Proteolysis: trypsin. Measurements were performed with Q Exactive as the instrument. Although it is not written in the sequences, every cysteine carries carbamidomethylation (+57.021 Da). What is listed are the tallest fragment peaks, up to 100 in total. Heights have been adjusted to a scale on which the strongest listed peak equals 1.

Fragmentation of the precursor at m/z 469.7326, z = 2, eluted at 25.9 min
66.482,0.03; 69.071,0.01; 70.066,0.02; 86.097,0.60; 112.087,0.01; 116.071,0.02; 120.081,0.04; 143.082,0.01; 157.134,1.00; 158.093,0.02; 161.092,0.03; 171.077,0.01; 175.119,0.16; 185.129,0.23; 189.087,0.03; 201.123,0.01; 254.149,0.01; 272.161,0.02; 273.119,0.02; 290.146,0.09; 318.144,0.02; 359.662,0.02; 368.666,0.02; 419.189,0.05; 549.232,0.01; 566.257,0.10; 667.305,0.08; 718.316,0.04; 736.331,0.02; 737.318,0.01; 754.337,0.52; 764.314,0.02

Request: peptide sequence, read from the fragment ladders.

The 2+ precursor ion, m/z 469.7326, has neutral mass 937.451 Da.

y ladder (C-terminus first), start = water + proton (19.018):
y1 175.119: +156.101 = R
y2 290.146: +115.027 = D
y3 419.189: +129.043 = E
y4 566.257: +147.068 = F
y5 667.305: +101.048 = T
y6 754.337: +87.032 = S
Subtracting the last y ion from MH+: 184.12 = possibly A + L/I

The b series is read from the N-terminus and starts from a proton (1.007):
b2 185.129: +184.122 = possibly A + L/I
b3 272.161: +87.032 = S

Partial sequence: {184.122}STFEDR.

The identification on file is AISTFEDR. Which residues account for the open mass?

- AI: calculated 184.121, observed 184.122
The peptide's calculated mass is 937.451 Da.

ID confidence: secure, 99%
Matched peaks:
* 86.097 = imm(L/I)
* 112.087 = imm(R-NH3)
* 120.081 = imm(F)
* 157.134 = a2
* 158.093 = y1-NH3
* 161.092 = internal-ST-CO
* 171.077 = internal-ST-H2O
* 175.119 = y1
* 185.129 = b2
* 189.087 = internal-ST
* 201.123 = internal-IS
* 254.149 = b3-H2O
* 272.161 = b3
* 273.119 = y2-NH3
* 290.146 = y2
* 368.666 = y6-H2O++
* 419.189 = y3
* 549.232 = y4-NH3
* 566.257 = y4
* 667.305 = y5
* 736.331 = y6-H2O
* 737.318 = y6-NH3
* 754.337 = y6